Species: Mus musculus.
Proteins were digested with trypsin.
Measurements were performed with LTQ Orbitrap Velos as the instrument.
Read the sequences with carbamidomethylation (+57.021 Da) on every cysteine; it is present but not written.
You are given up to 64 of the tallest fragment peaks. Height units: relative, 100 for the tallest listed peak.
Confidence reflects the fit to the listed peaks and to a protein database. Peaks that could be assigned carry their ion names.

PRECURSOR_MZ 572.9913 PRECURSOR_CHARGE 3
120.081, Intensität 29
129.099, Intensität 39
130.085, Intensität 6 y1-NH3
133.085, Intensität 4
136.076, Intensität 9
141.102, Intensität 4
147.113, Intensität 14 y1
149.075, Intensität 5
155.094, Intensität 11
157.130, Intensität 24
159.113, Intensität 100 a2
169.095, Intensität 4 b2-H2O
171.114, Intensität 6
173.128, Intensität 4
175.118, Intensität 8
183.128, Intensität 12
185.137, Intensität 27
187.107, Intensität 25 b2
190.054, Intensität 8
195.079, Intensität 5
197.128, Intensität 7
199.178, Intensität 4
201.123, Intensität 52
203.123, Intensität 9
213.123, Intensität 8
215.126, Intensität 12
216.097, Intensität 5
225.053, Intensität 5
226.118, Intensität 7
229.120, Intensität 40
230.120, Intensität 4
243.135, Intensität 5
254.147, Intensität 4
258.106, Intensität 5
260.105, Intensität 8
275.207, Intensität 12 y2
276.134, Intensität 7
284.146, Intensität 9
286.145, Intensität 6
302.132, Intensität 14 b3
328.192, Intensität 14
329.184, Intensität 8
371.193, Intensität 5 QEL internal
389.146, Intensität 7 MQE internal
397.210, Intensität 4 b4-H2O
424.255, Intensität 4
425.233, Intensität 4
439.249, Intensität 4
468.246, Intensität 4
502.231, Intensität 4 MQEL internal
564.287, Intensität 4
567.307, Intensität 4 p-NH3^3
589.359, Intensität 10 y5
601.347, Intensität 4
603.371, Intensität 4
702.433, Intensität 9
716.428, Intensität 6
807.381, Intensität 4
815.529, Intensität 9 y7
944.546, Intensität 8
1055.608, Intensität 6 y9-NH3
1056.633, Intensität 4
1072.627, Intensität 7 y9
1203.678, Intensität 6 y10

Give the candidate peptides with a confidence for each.
SVDLVMQELINTVKK, high